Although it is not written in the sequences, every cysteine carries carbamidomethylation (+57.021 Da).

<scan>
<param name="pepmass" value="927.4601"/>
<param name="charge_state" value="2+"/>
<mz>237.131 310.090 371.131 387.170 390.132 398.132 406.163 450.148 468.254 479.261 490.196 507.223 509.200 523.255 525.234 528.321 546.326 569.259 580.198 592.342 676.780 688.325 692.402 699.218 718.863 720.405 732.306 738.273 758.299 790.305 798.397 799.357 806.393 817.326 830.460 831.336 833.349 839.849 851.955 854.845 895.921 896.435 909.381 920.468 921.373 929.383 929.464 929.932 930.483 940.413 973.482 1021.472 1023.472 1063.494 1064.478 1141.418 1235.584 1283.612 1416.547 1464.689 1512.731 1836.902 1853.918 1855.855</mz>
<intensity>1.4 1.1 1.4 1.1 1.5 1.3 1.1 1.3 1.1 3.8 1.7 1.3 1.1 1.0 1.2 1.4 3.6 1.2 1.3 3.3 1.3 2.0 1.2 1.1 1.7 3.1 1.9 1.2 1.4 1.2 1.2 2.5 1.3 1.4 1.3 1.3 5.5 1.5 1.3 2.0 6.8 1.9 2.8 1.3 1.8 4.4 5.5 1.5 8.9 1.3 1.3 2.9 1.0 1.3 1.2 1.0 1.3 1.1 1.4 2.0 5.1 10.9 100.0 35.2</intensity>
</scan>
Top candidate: not identified
Measured neutral mass: 1852.906 Da

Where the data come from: Organism of origin: Homo sapiens. Digestion was done with trypsin. The spectra were recorded on timsTOF Pro. Peaks come from MaxQuant's processed lists, in which most multiply charged fragments are given as 1+.